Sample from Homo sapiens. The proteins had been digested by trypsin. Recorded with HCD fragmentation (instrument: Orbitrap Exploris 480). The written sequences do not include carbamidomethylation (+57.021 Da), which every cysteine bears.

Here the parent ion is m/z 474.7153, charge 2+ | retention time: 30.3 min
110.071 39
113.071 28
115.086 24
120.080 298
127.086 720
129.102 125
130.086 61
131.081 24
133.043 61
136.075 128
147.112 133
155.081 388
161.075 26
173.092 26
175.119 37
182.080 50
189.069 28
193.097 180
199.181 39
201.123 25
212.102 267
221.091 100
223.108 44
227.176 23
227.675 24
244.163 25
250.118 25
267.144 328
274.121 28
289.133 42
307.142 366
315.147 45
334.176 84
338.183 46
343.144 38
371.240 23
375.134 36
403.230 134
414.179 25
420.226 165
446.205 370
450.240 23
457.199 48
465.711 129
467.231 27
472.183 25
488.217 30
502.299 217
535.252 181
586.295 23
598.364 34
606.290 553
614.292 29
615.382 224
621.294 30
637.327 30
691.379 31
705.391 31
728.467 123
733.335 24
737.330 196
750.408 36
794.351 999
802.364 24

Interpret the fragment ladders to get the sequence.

The precursor is at m/z 474.7153, its charge is 2+, and its neutral mass is 947.416 Da.

y ladder (C-terminus first), start = water + proton (19.018):
y1 147.112: +128.094 = K
y2 307.142: +160.030 = C(+57.02)
y3 420.226: +113.084 = L/I
y4 535.252: +115.026 = D
y5 606.290: +71.038 = A
y6 737.330: +131.040 = M
y7 794.351: +57.021 = G
Spacing between the final y ion and MH+: 154.07 = a gap, perhaps G + P

b ions: N-terminus first, starting mass one proton (1.007):
b2 155.081: +154.074 = a gap, perhaps G + P
b3 212.102: +57.021 = G
b4 343.144: +131.042 = M
b5 414.179: +71.035 = A

Partial sequence: {154.074}GMADLCK. Leu and Ile weigh the same, so both are written L.

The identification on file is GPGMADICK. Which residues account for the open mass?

- GP: calculated 154.074, observed 154.074
Peptide mass: 947.420 Da (calculated).

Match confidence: confident
Fragment matches: {"127.086": "a2+", "129.102": "y1-H2O+", "130.086": "y1-NH3+", "133.043": "imm. C(cam)", "147.112": "y1+", "155.081": "b2+", "161.075": "int. GM-CO", "189.069": "int. GM", "212.102": "b3+", "274.121": "int. IC", "289.133": "y2-H2O+", "307.142": "y2+", "315.147": "a4+", "343.144": "b4+", "375.134": "int. GMAD", "414.179": "b5+", "420.226": "y3+", "446.205": "y8++", "465.711": "precursor-H2O++", "472.183": "int. PGMAD", "535.252": "y4+", "606.290": "y5+", "737.330": "y6+", "794.351": "y7+"}